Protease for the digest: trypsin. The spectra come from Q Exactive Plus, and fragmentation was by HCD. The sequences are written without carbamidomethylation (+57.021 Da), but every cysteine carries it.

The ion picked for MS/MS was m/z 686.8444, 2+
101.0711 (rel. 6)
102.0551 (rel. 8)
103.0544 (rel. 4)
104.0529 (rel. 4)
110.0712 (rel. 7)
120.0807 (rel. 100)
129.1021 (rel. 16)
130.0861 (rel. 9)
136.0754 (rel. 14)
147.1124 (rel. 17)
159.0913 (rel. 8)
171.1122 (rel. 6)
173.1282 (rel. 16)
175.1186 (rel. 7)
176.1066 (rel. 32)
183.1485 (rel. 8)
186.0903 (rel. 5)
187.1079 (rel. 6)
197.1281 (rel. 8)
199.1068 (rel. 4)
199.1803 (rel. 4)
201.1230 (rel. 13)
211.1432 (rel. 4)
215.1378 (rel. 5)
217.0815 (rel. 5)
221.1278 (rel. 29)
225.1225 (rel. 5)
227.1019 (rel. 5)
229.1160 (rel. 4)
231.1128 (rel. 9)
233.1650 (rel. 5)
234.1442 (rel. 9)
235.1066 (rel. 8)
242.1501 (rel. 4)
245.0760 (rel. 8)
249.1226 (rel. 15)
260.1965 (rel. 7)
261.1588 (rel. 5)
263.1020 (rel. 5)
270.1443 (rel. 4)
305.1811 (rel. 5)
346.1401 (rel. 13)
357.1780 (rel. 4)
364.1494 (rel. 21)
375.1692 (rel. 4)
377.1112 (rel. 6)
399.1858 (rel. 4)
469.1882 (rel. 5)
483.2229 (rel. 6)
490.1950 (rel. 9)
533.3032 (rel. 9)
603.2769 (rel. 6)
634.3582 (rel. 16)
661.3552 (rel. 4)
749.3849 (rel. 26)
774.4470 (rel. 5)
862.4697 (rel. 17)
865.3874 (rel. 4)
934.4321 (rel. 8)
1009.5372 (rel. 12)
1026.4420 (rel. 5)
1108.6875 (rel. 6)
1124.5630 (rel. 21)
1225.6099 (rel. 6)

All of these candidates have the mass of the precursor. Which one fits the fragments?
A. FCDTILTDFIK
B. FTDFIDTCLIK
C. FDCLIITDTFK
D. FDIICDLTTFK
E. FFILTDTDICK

(B)
Matched b and y ion counts: 4 for A, 10 for B, 3 for C, 4 for D and 2 for E.

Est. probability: 99%
Fragment annotation: {"120.0807": "immonium F", "129.1021": "y1-H2O", "130.0861": "y1-NH3", "147.1124": "y1", "201.1230": "ID-CO internal", "217.0815": "TD internal", "221.1278": "a2", "229.1160": "ID internal", "231.1128": "b2-H2O", "233.1650": "FI-CO internal", "235.1066": "DF-CO internal", "249.1226": "b2", "260.1965": "y2", "261.1588": "FI internal", "263.1020": "DF internal", "346.1401": "b3-H2O", "364.1494": "b3", "375.1692": "TCL internal", "377.1112": "DTC internal", "490.1950": "IDTC internal", "634.3582": "y5", "749.3849": "y6", "862.4697": "y7", "1009.5372": "y8", "1124.5630": "y9", "1225.6099": "y10"}